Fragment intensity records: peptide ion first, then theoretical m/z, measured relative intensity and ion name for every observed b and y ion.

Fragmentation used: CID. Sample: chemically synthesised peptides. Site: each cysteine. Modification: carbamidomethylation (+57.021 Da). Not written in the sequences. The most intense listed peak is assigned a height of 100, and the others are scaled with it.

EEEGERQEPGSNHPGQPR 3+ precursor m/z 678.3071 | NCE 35
    259.09/1 "b2"
    272.17/4 "y2"
    277.66/3 "y5^2"
    346.19/4 "y6^2"
    388.14/1 "b3"
    400.23/2 "y3"
    403.21/2 "y7^2"
    429.68/1 "b7^2"
    445.16/1 "b4"
    446.72/4 "y8^2"
    457.25/7 "y4"
    475.23/2 "y9^2"
    494.20/2 "b8^2"
    523.76/46 "y10^2"
    554.30/100 "y5"
    571.24/1 "b10^2"
    574.20/1 "b5"
    614.76/1 "b11^2"
    691.36/6 "y6"
    730.30/10 "b6"
    730.36/10 "y13^2"
    740.31/32 "b13^2"
    788.83/3 "b14^2"
    794.88/1 "y14^2"
    805.41/5 "y7"
    858.36/3 "b7"
    892.44/2 "y8"
    929.90/1 "b17^2"
    949.46/2 "y9"
    952.44/2 "y17^2"
    987.40/28 "b8"
    1046.51/4 "y10"
    1141.48/1 "b10"
    1175.56/1 "y11"
    1228.51/2 "b11"
    1342.55/8 "b12"
    1479.61/1 "b13"

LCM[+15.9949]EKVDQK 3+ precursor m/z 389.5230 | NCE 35
    138.09/1 "y2^2"
    147.11/7 "y1"
    245.14/5 "y4^2"
    274.12/12 "b2"
    275.17/39 "y2"
    339.65/8 "b5^2"
    373.71/8 "y6^2"
    389.19/1 "b6^2"
    390.20/1 "y3"
    421.16/2 "b3"
    446.70/100 "b7^2"
    447.22/71 "y7^2"
    489.27/6 "y4"
    510.73/8 "b8^2"
    527.24/81 "y8^2"
    550.20/4 "b4"
    617.36/1 "y5"
    678.29/2 "b5"
    746.40/1 "y6"
    777.36/1 "b6"
    892.39/1 "b7"
    893.44/1 "y7"

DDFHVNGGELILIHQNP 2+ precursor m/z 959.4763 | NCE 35
    486.20/1 "b9^2"
    495.23/16 "y4"
    515.19/3 "b4"
    538.81/2 "y9^2"
    595.83/1 "y11^2"
    599.28/4 "b11^2"
    608.32/39 "y5"
    614.26/16 "b5"
    702.39/1 "y13^2"
    721.40/20 "y6"
    728.30/7 "b6"
    770.92/2 "y14^2"
    780.89/5 "b14^2"
    785.32/4 "b7"
    834.48/2 "y7"
    842.34/1 "b8"
    844.45/49 "y15^2"
    844.92/49 "b15^2"
    901.94/100 "b16^2"
    901.96/100 "y16^2"
    947.57/9 "y8"
    971.39/5 "b9"
    1076.61/1 "y9"
    1084.47/7 "b10"
    1133.63/2 "y10"
    1190.65/7 "y11"
    1197.55/27 "b11"
    1304.70/11 "y12"
    1310.64/10 "b12"
    1403.76/5 "y13"
    1423.72/18 "b13"
    1560.78/8 "b14"
    1688.84/2 "b15"